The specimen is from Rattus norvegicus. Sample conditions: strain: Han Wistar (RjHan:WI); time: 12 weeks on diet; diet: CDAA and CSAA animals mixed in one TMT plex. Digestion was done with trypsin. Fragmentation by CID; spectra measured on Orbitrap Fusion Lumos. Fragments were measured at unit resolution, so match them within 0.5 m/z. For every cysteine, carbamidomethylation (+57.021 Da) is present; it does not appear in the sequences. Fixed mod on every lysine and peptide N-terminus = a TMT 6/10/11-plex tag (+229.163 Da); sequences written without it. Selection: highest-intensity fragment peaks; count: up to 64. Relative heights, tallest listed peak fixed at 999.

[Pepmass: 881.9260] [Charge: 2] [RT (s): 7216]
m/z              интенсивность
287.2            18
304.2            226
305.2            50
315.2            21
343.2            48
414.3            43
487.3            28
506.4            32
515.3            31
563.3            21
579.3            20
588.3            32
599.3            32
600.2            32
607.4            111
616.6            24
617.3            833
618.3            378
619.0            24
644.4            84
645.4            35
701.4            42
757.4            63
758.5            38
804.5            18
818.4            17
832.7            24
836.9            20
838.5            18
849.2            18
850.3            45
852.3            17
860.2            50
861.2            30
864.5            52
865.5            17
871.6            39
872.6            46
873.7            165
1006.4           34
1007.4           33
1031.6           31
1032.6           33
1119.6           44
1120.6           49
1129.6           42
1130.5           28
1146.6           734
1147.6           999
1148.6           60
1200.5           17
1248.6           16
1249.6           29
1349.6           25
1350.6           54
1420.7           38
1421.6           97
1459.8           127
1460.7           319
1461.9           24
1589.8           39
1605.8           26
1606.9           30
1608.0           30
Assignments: y2 +ER at 304.2, y5 +PTD at 617.3, y8 +NCD at 1006.4, y9 +L at 1119.6, y11 +TE at 1349.6, y12 +A at 1420.7, b1 +I at 343.2, b2 +A at 414.3, b3 +T at 515.3, b4 +E at 644.4, b5 +L at 757.4, b6 +N at 871.6, b7 +C at 1031.6, b8 +D at 1146.6, b11 +PTD at 1459.8, y5-H2O at 599.3, y5-NH3 at 600.2, b8-NH3 at 1129.6, a1 at 315.2, a3 at 487.3, precursor-NH3²⁺ at 873.7, y5 M+1 at 618.3, b4 M+1 at 645.4, b5 M+1 at 758.5, b8-NH3 M+1 at 1130.5
Proposed peptides:
1. IATELNCDPTDER, confident, 99%
PTMs: only the fixed ones
Molecular formula: C69[13C]4H120N19[15N]O28S
Error: -1.8 ppm
Matched intensity: 55%
Bond coverage: 9 of 12
Protein: Kynureninase (Kynu, P70712)
Measured neutral mass: 1761.837 Da
Stretches of unproven order: P9-D11, E12-R13